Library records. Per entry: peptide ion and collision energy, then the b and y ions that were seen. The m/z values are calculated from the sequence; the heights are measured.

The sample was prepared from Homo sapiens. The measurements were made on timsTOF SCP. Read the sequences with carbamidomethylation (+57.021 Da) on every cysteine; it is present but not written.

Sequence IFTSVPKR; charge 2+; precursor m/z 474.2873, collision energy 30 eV
834.483 0.51 y7
687.415 0.77 y6
586.367 1.00 y5
499.335 0.66 y4
449.239 0.50 b4
400.267 0.78 y3

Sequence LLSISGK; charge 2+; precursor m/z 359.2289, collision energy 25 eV
604.366 0.40 y6
491.282 1.00 y5
404.250 0.65 y4
314.207 0.31 b3
291.166 1.00 y3
204.134 0.34 y2

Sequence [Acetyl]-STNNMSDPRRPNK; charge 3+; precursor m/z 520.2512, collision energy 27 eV
767.464 0.21 y6
706.820 0.77 b12^2+
664.828 1.00 y11^2+
607.807 0.30 y10^2+
601.273 0.31 b10^2+
550.785 0.35 y9^2+
384.235 0.52 y6^2+
345.140 0.38 b3
179.608 0.03 y3^2+

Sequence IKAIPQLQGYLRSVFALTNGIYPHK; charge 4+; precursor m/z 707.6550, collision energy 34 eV
1260.674 0.19 y11
1089.097 0.46 y19^2+
1057.610 0.41 b19^2+
1042.568 0.24 y9
1000.588 0.32 b18^2+
968.526 0.40 y17^2+
950.064 0.29 b17^2+
929.484 0.42 y8
893.522 0.41 b16^2+
858.004 0.45 b15^2+
828.436 0.45 y7
764.503 0.46 b7
714.393 0.47 y6
657.372 0.46 y5
651.419 0.41 b6
556.827 0.46 b10^2+
544.288 1.00 y4
521.788 0.32 y9^2+
465.246 0.67 y8^2+
426.307 0.50 b4
381.224 0.46 y3
329.190 0.56 y5^2+
313.223 0.58 b3
242.186 0.44 b2

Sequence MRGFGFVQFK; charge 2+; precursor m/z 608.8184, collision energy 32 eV
1070.524 0.55 b9
929.488 0.28 y8
923.456 0.67 b8
795.397 0.50 b7
696.329 0.57 b6
549.260 0.60 b5
521.308 1.00 y4
422.240 0.65 y3
294.181 0.66 y2

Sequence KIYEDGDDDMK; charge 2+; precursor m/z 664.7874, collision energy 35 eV
1200.473 0.18 y10
1182.462 0.33 b10
1087.388 0.93 y9
1051.422 0.43 b9
936.395 0.40 b8
924.325 0.45 y8
821.368 0.29 b7
795.283 0.62 y7
706.341 0.31 b6
680.256 0.44 y6
649.319 1.00 b5
623.234 0.15 y5
534.292 0.21 b4
508.207 0.30 y4
405.250 0.33 b3
393.180 0.20 y3
278.153 0.76 y2
242.186 0.36 b2

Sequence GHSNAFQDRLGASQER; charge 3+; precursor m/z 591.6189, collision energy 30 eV
789.885 0.56 y14^2+
760.395 0.42 y7
746.369 0.56 y13^2+
689.347 1.00 y12^2+
653.829 0.51 y11^2+
647.311 0.22 y6
592.284 0.89 b11^2+
563.773 0.66 b10^2+
519.252 0.49 y4
458.752 0.35 y8^2+
432.220 0.39 y3
324.159 0.05 y6^2+

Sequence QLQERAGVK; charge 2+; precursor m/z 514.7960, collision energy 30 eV
900.526 0.19 y8
882.479 0.34 b8
787.442 0.81 y7
783.411 0.54 b7
726.389 0.36 b6
659.383 0.95 y6
530.341 0.43 y5
499.251 1.00 b4
374.240 0.79 y4
303.203 0.24 y3

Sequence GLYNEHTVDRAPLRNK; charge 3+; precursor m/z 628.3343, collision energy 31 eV
856.945 0.65 y14^2+
811.924 0.53 b14^2+
775.413 0.69 y13^2+
718.392 0.68 y12^2+
653.871 0.32 y11^2+
628.805 0.29 b11^2+
627.394 0.68 y5
585.341 0.57 y10^2+
577.262 0.78 b5
534.817 1.00 y9^2+
448.219 0.60 b4
334.176 0.61 b3

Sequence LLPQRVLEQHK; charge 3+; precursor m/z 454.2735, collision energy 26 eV
909.526 0.04 y7
753.425 0.04 y6
654.357 0.06 y5
624.365 0.18 y10^2+
567.823 1.00 y9^2+
541.273 0.08 y4
519.296 0.18 y8^2+
455.267 0.11 y7^2+
412.230 0.08 y3
284.172 0.08 y2
227.175 0.13 b2

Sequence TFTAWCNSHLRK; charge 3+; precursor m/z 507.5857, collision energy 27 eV
1100.542 0.13 y8
914.463 0.29 y7
754.432 0.29 y6
710.351 0.21 y11^2+
640.389 0.21 y5
636.817 1.00 y10^2+
607.287 0.07 b5
586.293 0.37 y9^2+
553.357 0.13 y4
550.775 0.30 y8^2+
457.735 0.19 y7^2+
421.208 0.22 b4
416.298 0.31 y3
350.171 0.50 b3
303.214 0.16 y2
249.123 0.19 b2

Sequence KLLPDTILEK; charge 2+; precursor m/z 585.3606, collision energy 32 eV
1041.619 0.20 y9
1023.608 0.17 b9
928.535 0.20 y8
894.566 0.23 b8
815.451 1.00 y7
781.482 0.24 b7
718.398 0.19 y6
668.398 0.19 b6
603.371 0.26 y5
502.324 0.17 y4
389.239 0.29 y3
355.270 0.48 b3
276.155 0.33 y2

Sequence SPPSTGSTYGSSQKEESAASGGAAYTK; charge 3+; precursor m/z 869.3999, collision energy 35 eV
1119.511 0.90 y23^2+
1068.988 0.76 y22^2+
1040.477 0.76 y21^2+
926.913 0.66 b19^2+
855.876 1.00 b17^2+
825.410 0.60 y9
754.373 0.61 y8
715.326 0.19 b8
667.341 0.63 y7
610.320 0.77 y6
527.246 0.65 b6
411.224 0.65 y3
282.145 0.88 b3

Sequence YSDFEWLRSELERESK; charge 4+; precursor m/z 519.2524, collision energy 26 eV
854.936 0.05 y13^2+
781.402 0.85 y12^2+
761.415 0.32 y6
716.881 1.00 y11^2+
642.241 0.34 b5
623.841 0.63 y10^2+
519.289 0.43 y4